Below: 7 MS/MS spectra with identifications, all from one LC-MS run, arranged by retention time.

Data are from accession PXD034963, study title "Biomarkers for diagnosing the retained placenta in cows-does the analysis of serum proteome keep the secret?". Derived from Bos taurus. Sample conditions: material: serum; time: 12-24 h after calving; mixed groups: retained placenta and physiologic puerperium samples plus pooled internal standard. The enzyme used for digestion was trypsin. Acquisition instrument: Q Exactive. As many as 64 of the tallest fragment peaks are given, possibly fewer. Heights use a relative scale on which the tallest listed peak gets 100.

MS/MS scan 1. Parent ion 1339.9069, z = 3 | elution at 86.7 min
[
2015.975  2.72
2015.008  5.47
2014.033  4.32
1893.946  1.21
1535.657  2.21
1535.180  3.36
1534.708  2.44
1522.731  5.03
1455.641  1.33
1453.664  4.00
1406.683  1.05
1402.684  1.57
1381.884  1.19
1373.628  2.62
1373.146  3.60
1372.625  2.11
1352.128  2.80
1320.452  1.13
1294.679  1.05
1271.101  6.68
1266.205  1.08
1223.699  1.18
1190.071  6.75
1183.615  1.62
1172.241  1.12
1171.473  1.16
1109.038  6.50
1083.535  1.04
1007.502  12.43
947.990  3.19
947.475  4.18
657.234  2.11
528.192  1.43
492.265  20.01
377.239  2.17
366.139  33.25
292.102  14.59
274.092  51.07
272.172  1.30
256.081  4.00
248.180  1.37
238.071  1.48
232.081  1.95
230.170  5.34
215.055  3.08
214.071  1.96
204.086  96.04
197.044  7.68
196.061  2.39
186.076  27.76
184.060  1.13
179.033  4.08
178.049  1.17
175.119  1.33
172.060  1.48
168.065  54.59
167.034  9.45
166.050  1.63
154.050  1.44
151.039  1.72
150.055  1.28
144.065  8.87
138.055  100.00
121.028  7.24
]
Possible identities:
1. [+229.1629]-FDPVTGEVN[+2204.7724]STYPR as its M+2 isotope (90%)
Bonds covered: 4 of 13
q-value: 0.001
Neutral mass: 4016.699 Da (M+2 peak)
Residues the ladder does not order: P3-Y12
Peaks accounted for:
[
2015.975  2.72 [none]
2015.008  5.47 [none]
2014.033  4.32 [Y1]
1893.946  1.21 [none]
1535.657  2.21 [none]
1535.180  3.36 [none]
1534.708  2.44 [none]
1522.731  5.03 [b12-NH3]
1455.641  1.33 [none]
1453.664  4.00 [none]
1406.683  1.05 [none]
1402.684  1.57 [none]
1381.884  1.19 [none]
1373.628  2.62 [none]
1373.146  3.60 [none]
1372.625  2.11 [none]
1352.128  2.80 [Y5++]
1320.452  1.13 [none]
1294.679  1.05 [none]
1271.101  6.68 [Y4++]
1266.205  1.08 [none]
1223.699  1.18 [none]
1190.071  6.75 [Y3++]
1183.615  1.62 [none]
1172.241  1.12 [none]
1171.473  1.16 [none]
1109.038  6.50 [Y2++]
1083.535  1.04 [none]
1007.502  12.43 [Y1++]
947.990  3.19 [none]
947.475  4.18 [y8-H2O]
657.234  2.11 [HexHexNAcNeuAc]
528.192  1.43 [Hex2HexNAc]
492.265  20.01 [b2]
377.239  2.17 [b1]
366.139  33.25 [HexHexNAc]
292.102  14.59 [NeuAc]
274.092  51.07 [NeuAc-H2O]
272.172  1.30 [y2]
256.081  4.00 [none]
248.180  1.37 [none]
238.071  1.48 [none]
232.081  1.95 [none]
230.170  5.34 [whole tag]
215.055  3.08 [none]
214.071  1.96 [none]
204.086  96.04 [HexNAc]
197.044  7.68 [none]
196.061  2.39 [none]
186.076  27.76 [HexNAc-H2O]
184.060  1.13 [none]
179.033  4.08 [none]
178.049  1.17 [none]
175.119  1.33 [y1]
172.060  1.48 [none]
168.065  54.59 [HexNAc-2H2O]
167.034  9.45 [none]
166.050  1.63 [none]
154.050  1.44 [none]
151.039  1.72 [none]
150.055  1.28 [none]
144.065  8.87 [HexNAc fragment]
138.055  100.00 [HexNAc fragment]
121.028  7.24 [none]
]

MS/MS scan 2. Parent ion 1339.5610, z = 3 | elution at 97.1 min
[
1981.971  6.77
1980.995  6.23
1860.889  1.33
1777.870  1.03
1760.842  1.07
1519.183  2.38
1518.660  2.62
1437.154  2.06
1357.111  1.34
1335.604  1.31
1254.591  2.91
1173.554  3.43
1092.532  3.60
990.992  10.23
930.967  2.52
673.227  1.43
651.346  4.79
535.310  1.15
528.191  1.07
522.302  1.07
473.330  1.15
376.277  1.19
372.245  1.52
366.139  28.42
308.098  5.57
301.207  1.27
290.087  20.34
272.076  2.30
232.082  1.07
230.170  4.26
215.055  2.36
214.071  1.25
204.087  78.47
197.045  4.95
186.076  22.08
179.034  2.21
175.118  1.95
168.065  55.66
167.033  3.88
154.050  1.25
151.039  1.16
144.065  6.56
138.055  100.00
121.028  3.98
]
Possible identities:
1. [+229.1629]-AAYYN[+2236.7623]LSDEISFR as its M+2 isotope (90%)
Bonds covered: 6 of 12
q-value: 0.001
Neutral mass: 4015.661 Da (M+2 peak)
Residues the ladder does not order: Y4-D8, I10-F12
Peaks accounted for:
[
1981.971  6.77 [none]
1980.995  6.23 [none]
1860.889  1.33 [none]
1777.870  1.03 [none]
1760.842  1.07 [none]
1519.183  2.38 [none]
1518.660  2.62 [none]
1437.154  2.06 [none]
1357.111  1.34 [none]
1335.604  1.31 [Y5++]
1254.591  2.91 [Y4++]
1173.554  3.43 [Y3++]
1092.532  3.60 [Y2++]
990.992  10.23 [Y1++]
930.967  2.52 [none]
673.227  1.43 [none]
651.346  4.79 [y5]
535.310  1.15 [b3]
528.191  1.07 [Hex2HexNAc]
522.302  1.07 [y4]
473.330  1.15 [none]
376.277  1.19 [none]
372.245  1.52 [b2]
366.139  28.42 [HexHexNAc]
308.098  5.57 [NeuGc]
301.207  1.27 [b1]
290.087  20.34 [NeuGc-H2O]
272.076  2.30 [none]
232.082  1.07 [none]
230.170  4.26 [whole tag]
215.055  2.36 [none]
214.071  1.25 [none]
204.087  78.47 [HexNAc]
197.045  4.95 [none]
186.076  22.08 [HexNAc-H2O]
179.034  2.21 [none]
175.118  1.95 [y1]
168.065  55.66 [HexNAc-2H2O]
167.033  3.88 [none]
154.050  1.25 [none]
151.039  1.16 [none]
144.065  6.56 [HexNAc fragment]
138.055  100.00 [HexNAc fragment]
121.028  3.98 [none]
]

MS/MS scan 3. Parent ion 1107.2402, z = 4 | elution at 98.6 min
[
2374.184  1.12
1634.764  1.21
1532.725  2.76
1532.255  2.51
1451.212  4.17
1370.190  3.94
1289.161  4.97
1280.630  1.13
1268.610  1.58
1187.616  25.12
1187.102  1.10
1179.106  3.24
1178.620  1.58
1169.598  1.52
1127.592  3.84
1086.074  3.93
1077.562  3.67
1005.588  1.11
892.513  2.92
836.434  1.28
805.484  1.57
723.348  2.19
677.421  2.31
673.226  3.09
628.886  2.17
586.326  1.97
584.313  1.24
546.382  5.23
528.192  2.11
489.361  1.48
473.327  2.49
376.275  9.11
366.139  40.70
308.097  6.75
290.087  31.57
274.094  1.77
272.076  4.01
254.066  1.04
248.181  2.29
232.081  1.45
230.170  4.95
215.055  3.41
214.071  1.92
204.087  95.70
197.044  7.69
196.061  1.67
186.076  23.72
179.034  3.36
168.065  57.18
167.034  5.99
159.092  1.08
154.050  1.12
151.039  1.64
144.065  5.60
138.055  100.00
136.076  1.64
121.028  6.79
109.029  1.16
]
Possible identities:
1. [+229.1629]-SNYELN[+2253.7776]DTLSQMGIK[+229.1629] as its M+1 isotope (90%)
Bonds covered: 9 of 14
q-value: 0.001
Neutral mass: 4424.932 Da (M+1 peak)
Residues the ladder does not order: S1-E4, N6-T8
Peaks accounted for:
[
2374.184  1.12 [Y1]
1634.764  1.21 [none]
1532.725  2.76 [none]
1532.255  2.51 [Y5++]
1451.212  4.17 [Y4++]
1370.190  3.94 [Y3++]
1289.161  4.97 [Y2++]
1280.630  1.13 [none]
1268.610  1.58 [none]
1187.616  25.12 [Y1++]
1187.102  1.10 [none]
1179.106  3.24 [none]
1178.620  1.58 [none]
1169.598  1.52 [none]
1127.592  3.84 [none]
1086.074  3.93 [Y0++]
1077.562  3.67 [none]
1005.588  1.11 [y7]
892.513  2.92 [y6]
836.434  1.28 [b5]
805.484  1.57 [y5]
723.348  2.19 [b4]
677.421  2.31 [y4]
673.226  3.09 [none]
628.886  2.17 [none]
586.326  1.97 [none]
584.313  1.24 [none]
546.382  5.23 [y3]
528.192  2.11 [Hex2HexNAc]
489.361  1.48 [y2]
473.327  2.49 [none]
376.275  9.11 [y1]
366.139  40.70 [HexHexNAc]
308.097  6.75 [NeuGc]
290.087  31.57 [NeuGc-H2O]
274.094  1.77 [none]
272.076  4.01 [none]
254.066  1.04 [none]
248.181  2.29 [none]
232.081  1.45 [none]
230.170  4.95 [whole tag]
215.055  3.41 [none]
214.071  1.92 [none]
204.087  95.70 [HexNAc]
197.044  7.69 [none]
196.061  1.67 [none]
186.076  23.72 [HexNAc-H2O]
179.034  3.36 [none]
168.065  57.18 [HexNAc-2H2O]
167.034  5.99 [none]
159.092  1.08 [none]
154.050  1.12 [none]
151.039  1.64 [none]
144.065  5.60 [HexNAc fragment]
138.055  100.00 [HexNAc fragment]
136.076  1.64 [imm Y]
121.028  6.79 [none]
109.029  1.16 [none]
]

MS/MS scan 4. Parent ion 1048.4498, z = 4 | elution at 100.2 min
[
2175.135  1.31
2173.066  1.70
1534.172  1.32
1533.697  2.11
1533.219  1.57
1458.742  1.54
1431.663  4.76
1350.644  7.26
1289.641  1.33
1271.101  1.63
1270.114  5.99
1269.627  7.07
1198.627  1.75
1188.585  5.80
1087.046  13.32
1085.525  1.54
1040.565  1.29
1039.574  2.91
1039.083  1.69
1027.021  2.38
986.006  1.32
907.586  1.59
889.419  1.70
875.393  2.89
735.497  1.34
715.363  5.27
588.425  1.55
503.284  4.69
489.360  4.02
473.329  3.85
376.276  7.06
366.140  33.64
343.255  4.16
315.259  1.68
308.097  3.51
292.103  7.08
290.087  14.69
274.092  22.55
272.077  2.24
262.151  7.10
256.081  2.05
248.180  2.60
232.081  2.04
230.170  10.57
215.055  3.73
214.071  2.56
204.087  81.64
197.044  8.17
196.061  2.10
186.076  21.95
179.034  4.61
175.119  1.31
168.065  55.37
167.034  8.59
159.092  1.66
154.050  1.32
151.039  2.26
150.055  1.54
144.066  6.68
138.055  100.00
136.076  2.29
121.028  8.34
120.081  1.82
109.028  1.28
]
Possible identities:
1. [+229.1629]-LC[+57.0215]PDC[+57.0215]PLLAPLN[+2220.7674]DSR (90%)
Bonds covered: 8 of 14
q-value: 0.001
Neutral mass: 4189.770 Da
Residues the ladder does not order: P3-D4, P6-L7, A9-D13
Peaks accounted for:
[
2175.135  1.31 [none]
2173.066  1.70 [Y1]
1534.172  1.32 [none]
1533.697  2.11 [none]
1533.219  1.57 [none]
1458.742  1.54 [none]
1431.663  4.76 [Y5++]
1350.644  7.26 [Y4++]
1289.641  1.33 [none]
1271.101  1.63 [none]
1270.114  5.99 [none]
1269.627  7.07 [none]
1198.627  1.75 [b8]
1188.585  5.80 [Y2++]
1087.046  13.32 [Y1++]
1085.525  1.54 [b7]
1040.565  1.29 [none]
1039.574  2.91 [none]
1039.083  1.69 [none]
1027.021  2.38 [none]
986.006  1.32 [none]
907.586  1.59 [none]
889.419  1.70 [none]
875.393  2.89 [b5]
735.497  1.34 [none]
715.363  5.27 [b4]
588.425  1.55 [none]
503.284  4.69 [b2]
489.360  4.02 [none]
473.329  3.85 [none]
376.276  7.06 [none]
366.140  33.64 [HexHexNAc]
343.255  4.16 [b1]
315.259  1.68 [a1]
308.097  3.51 [NeuGc]
292.103  7.08 [NeuAc]
290.087  14.69 [NeuGc-H2O]
274.092  22.55 [NeuAc-H2O]
272.077  2.24 [none]
262.151  7.10 [y2]
256.081  2.05 [none]
248.180  2.60 [none]
232.081  2.04 [none]
230.170  10.57 [whole tag]
215.055  3.73 [none]
214.071  2.56 [none]
204.087  81.64 [HexNAc]
197.044  8.17 [none]
196.061  2.10 [none]
186.076  21.95 [HexNAc-H2O]
179.034  4.61 [none]
175.119  1.31 [y1]
168.065  55.37 [HexNAc-2H2O]
167.034  8.59 [none]
159.092  1.66 [none]
154.050  1.32 [none]
151.039  2.26 [none]
150.055  1.54 [none]
144.066  6.68 [HexNAc fragment]
138.055  100.00 [HexNAc fragment]
136.076  2.29 [none]
121.028  8.34 [none]
120.081  1.82 [none]
109.028  1.28 [none]
]

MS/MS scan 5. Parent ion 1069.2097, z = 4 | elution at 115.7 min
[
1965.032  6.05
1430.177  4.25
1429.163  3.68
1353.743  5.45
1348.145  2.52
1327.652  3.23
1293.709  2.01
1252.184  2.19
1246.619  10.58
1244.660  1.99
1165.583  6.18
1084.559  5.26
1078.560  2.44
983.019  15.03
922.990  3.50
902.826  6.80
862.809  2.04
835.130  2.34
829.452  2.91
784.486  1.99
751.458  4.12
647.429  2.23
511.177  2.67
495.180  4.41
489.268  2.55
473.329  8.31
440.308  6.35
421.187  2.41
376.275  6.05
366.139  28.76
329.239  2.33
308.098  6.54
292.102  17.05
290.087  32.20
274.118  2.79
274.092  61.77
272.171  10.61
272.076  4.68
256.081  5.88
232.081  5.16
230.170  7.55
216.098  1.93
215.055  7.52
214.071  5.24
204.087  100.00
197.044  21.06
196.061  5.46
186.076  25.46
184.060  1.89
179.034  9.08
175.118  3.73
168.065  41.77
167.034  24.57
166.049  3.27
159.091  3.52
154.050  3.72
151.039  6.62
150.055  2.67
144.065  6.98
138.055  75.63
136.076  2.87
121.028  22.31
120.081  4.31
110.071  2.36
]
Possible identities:
1. [+229.1629]-VC[+57.0215]PFAGILEN[+2511.8628]GTVR (90%)
Bonds covered: 3 of 13
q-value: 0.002
Neutral mass: 4272.810 Da
Residues the ladder does not order: P3-V13
Peaks accounted for:
[
1965.032  6.05 [Y1]
1430.177  4.25 [none]
1429.163  3.68 [none]
1353.743  5.45 [none]
1348.145  2.52 [none]
1327.652  3.23 [Y5++]
1293.709  2.01 [none]
1252.184  2.19 [none]
1246.619  10.58 [Y4++]
1244.660  1.99 [none]
1165.583  6.18 [Y3++]
1084.559  5.26 [Y2++]
1078.560  2.44 [none]
983.019  15.03 [Y1++]
922.990  3.50 [none]
902.826  6.80 [none]
862.809  2.04 [none]
835.130  2.34 [none]
829.452  2.91 [none]
784.486  1.99 [none]
751.458  4.12 [none]
647.429  2.23 [none]
511.177  2.67 [none]
495.180  4.41 [none]
489.268  2.55 [b2]
473.329  8.31 [none]
440.308  6.35 [none]
421.187  2.41 [none]
376.275  6.05 [none]
366.139  28.76 [HexHexNAc]
329.239  2.33 [b1]
308.098  6.54 [NeuGc]
292.102  17.05 [NeuAc]
290.087  32.20 [NeuGc-H2O]
274.118  2.79 [none]
274.092  61.77 [NeuAc-H2O]
272.171  10.61 [none]
272.076  4.68 [none]
256.081  5.88 [none]
232.081  5.16 [none]
230.170  7.55 [whole tag]
216.098  1.93 [none]
215.055  7.52 [none]
214.071  5.24 [none]
204.087  100.00 [HexNAc]
197.044  21.06 [none]
196.061  5.46 [none]
186.076  25.46 [HexNAc-H2O]
184.060  1.89 [none]
179.034  9.08 [none]
175.118  3.73 [y1]
168.065  41.77 [HexNAc-2H2O]
167.034  24.57 [none]
166.049  3.27 [none]
159.091  3.52 [none]
154.050  3.72 [none]
151.039  6.62 [none]
150.055  2.67 [none]
144.065  6.98 [HexNAc fragment]
138.055  75.63 [HexNAc fragment]
136.076  2.87 [none]
121.028  22.31 [none]
120.081  4.31 [imm F]
110.071  2.36 [none]
]

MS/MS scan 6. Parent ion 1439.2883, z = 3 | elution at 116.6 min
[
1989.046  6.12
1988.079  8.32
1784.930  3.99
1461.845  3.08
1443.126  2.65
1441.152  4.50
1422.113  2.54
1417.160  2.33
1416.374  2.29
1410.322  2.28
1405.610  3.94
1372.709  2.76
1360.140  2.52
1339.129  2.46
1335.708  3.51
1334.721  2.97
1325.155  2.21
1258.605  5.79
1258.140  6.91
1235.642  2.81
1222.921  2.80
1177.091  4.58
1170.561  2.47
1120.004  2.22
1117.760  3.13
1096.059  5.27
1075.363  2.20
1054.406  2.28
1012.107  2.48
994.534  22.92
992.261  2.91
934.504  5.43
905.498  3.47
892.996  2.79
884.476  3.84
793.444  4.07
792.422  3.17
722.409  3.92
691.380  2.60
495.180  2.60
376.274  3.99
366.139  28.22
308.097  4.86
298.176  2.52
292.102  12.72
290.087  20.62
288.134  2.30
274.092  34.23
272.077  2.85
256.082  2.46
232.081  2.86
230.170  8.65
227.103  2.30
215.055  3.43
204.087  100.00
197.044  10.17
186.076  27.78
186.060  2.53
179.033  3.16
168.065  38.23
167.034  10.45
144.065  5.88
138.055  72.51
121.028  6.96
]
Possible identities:
1. [+229.1629]-TFMLAASWNGTK[+229.1629] with an N-glycan of about 2530 Da, composition not settled, taking the precursor as the M+1 isotope peak (90%)
Neutral mass: 4314.843 Da
Peaks accounted for:
[
1989.046  6.12 [none]
1988.079  8.32 [Y1]
1784.930  3.99 [none]
1461.845  3.08 [none]
1443.126  2.65 [none]
1441.152  4.50 [none]
1422.113  2.54 [none]
1417.160  2.33 [none]
1416.374  2.29 [none]
1410.322  2.28 [none]
1405.610  3.94 [none]
1372.709  2.76 [none]
1360.140  2.52 [none]
1339.129  2.46 [Y5++]
1335.708  3.51 [none]
1334.721  2.97 [none]
1325.155  2.21 [none]
1258.605  5.79 [none]
1258.140  6.91 [Y4++]
1235.642  2.81 [none]
1222.921  2.80 [none]
1177.091  4.58 [Y3++]
1170.561  2.47 [none]
1120.004  2.22 [none]
1117.760  3.13 [none]
1096.059  5.27 [Y2++]
1075.363  2.20 [none]
1054.406  2.28 [none]
1012.107  2.48 [none]
994.534  22.92 [Y1++]
992.261  2.91 [none]
934.504  5.43 [none]
905.498  3.47 [none]
892.996  2.79 [Y0++]
884.476  3.84 [none]
793.444  4.07 [b5]
792.422  3.17 [none]
722.409  3.92 [b4]
691.380  2.60 [none]
495.180  2.60 [none]
376.274  3.99 [y1]
366.139  28.22 [HexHexNAc]
308.097  4.86 [none]
298.176  2.52 [none]
292.102  12.72 [NeuAc]
290.087  20.62 [none]
288.134  2.30 [none]
274.092  34.23 [NeuAc-H2O]
272.077  2.85 [none]
256.082  2.46 [none]
232.081  2.86 [none]
230.170  8.65 [whole tag]
227.103  2.30 [none]
215.055  3.43 [none]
204.087  100.00 [HexNAc]
197.044  10.17 [none]
186.076  27.78 [HexNAc-H2O]
186.060  2.53 [none]
179.033  3.16 [none]
168.065  38.23 [HexNAc-2H2O]
167.034  10.45 [none]
144.065  5.88 [HexNAc fragment]
138.055  72.51 [HexNAc fragment]
121.028  6.96 [none]
]

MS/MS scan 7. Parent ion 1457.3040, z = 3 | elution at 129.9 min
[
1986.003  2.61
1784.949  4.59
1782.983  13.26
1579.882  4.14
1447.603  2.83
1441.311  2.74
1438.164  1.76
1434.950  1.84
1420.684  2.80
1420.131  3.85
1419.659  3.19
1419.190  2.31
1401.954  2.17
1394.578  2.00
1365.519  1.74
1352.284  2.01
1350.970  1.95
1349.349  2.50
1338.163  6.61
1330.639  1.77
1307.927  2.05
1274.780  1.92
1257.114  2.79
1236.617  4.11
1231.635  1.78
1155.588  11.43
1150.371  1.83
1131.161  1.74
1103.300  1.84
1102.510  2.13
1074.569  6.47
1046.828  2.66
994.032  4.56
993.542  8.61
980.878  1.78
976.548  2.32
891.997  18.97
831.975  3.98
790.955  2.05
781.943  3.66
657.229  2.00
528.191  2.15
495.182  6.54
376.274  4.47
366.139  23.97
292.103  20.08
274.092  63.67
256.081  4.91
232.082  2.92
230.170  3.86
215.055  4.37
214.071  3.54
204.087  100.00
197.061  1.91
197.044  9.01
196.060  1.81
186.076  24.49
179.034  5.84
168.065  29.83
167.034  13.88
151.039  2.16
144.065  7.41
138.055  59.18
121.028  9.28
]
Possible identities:
1. [+229.1629]-FNLTEIQEK[+229.1629] plus an N-glycan near 2790 Da; its composition is open (90%)
Neutral mass: 4368.890 Da
Peaks accounted for:
[
1986.003  2.61 [none]
1784.949  4.59 [none]
1782.983  13.26 [Y1]
1579.882  4.14 [Y0]
1447.603  2.83 [none]
1441.311  2.74 [none]
1438.164  1.76 [none]
1434.950  1.84 [none]
1420.684  2.80 [none]
1420.131  3.85 [none]
1419.659  3.19 [none]
1419.190  2.31 [none]
1401.954  2.17 [none]
1394.578  2.00 [none]
1365.519  1.74 [none]
1352.284  2.01 [none]
1350.970  1.95 [none]
1349.349  2.50 [none]
1338.163  6.61 [none]
1330.639  1.77 [none]
1307.927  2.05 [none]
1274.780  1.92 [none]
1257.114  2.79 [none]
1236.617  4.11 [Y5++]
1231.635  1.78 [none]
1155.588  11.43 [Y4++]
1150.371  1.83 [none]
1131.161  1.74 [none]
1103.300  1.84 [none]
1102.510  2.13 [none]
1074.569  6.47 [Y3++]
1046.828  2.66 [none]
994.032  4.56 [none]
993.542  8.61 [Y2++]
980.878  1.78 [none]
976.548  2.32 [y6]
891.997  18.97 [Y1++]
831.975  3.98 [none]
790.955  2.05 [none]
781.943  3.66 [none]
657.229  2.00 [HexHexNAcNeuAc]
528.191  2.15 [Hex2HexNAc]
495.182  6.54 [none]
376.274  4.47 [y1]
366.139  23.97 [HexHexNAc]
292.103  20.08 [NeuAc]
274.092  63.67 [NeuAc-H2O]
256.081  4.91 [none]
232.082  2.92 [none]
230.170  3.86 [whole tag]
215.055  4.37 [none]
214.071  3.54 [none]
204.087  100.00 [HexNAc]
197.061  1.91 [none]
197.044  9.01 [none]
196.060  1.81 [none]
186.076  24.49 [HexNAc-H2O]
179.034  5.84 [none]
168.065  29.83 [HexNAc-2H2O]
167.034  13.88 [none]
151.039  2.16 [none]
144.065  7.41 [HexNAc fragment]
138.055  59.18 [HexNAc fragment]
121.028  9.28 [none]
]